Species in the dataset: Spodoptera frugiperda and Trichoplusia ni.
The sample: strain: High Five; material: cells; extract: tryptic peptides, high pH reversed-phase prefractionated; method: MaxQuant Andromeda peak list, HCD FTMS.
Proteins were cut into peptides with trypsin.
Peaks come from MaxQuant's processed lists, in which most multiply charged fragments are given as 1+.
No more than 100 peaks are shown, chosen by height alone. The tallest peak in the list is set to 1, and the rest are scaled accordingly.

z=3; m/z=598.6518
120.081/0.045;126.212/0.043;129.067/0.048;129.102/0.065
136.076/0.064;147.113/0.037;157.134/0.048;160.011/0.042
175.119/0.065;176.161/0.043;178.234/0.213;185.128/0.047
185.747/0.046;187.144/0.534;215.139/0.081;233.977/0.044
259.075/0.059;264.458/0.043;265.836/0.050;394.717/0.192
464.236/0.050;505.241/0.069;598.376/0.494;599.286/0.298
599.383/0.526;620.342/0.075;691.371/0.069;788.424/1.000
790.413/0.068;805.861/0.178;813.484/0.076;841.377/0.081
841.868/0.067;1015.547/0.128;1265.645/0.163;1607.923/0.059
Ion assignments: 788.424 y7 | 187.144 a2 | 394.717 y7++ | 1265.645 y11 | 1015.547 y9 | 215.139 b2 | 620.342 y5 | 691.371 y6 | 790.413 y14++ | 175.119 y1 | 136.076 imm. Y
Best match: TINSISYNLPATDTKR [90%]
Modified residues: none; Chemical formula: C77H128N22O27; Precursor mass error: +0.9 ppm; Matched intensity: 47%; Protein match: Retinal-specific ATP-binding cassette transporter-like isoform X1 (LOC113505221, A0A7E5WS46); Position in protein: 747-762; Measured neutral mass: 1792.934 Da; Order not shown by the fragments: T1-I2, N3-I5, S6-Y7, N8-L9, T12-K15